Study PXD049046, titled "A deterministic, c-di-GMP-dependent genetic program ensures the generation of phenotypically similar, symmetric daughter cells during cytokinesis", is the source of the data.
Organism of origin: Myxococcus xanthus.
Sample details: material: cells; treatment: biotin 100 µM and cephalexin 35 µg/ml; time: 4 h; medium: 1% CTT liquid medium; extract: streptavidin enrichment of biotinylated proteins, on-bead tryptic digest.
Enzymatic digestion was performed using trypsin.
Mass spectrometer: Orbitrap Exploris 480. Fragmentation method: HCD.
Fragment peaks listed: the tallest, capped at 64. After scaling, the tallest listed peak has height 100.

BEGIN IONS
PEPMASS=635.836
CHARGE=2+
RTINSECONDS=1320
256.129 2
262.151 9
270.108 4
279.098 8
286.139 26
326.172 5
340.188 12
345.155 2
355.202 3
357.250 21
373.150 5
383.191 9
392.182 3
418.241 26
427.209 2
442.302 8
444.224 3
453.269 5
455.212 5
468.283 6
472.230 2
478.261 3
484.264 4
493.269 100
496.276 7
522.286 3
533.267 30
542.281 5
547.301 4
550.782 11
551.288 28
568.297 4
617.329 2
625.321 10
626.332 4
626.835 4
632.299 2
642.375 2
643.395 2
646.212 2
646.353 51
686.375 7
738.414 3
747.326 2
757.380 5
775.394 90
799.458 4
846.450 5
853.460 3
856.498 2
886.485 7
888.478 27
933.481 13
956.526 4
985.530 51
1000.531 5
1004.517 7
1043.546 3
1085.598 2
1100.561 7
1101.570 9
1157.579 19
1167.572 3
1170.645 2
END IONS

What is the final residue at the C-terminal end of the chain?
R (arginine).

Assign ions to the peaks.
{"y_2": 262.15, "y_4": 418.24, "y_5": 533.27, "y_6": 646.35, "y_7": 775.39, "y_8": 888.48, "y_9": 985.53, "y_9^2": 493.27, "y_10": 1100.56, "y_10^2": 550.78, "y_11": 1157.58, "b_3": 286.14, "b_4": 383.19, "b_5": 496.28, "b_6": 625.32, "y_7-H2O": 757.38, "y_9-H2O^2": 484.26, "b_5-H2O": 478.26, "a_5": 468.28, "prec-H2O^2": 626.84, "int. GDP": 270.11, "int. DPI": 326.17, "int. PIE": 340.19, "int. PIEL": 453.27, "int. DPIE": 455.21, "int. PIELD": 568.30, "y_10 M+1": 1101.57}

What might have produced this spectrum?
{"LGDPIELDGVSR": 0.99}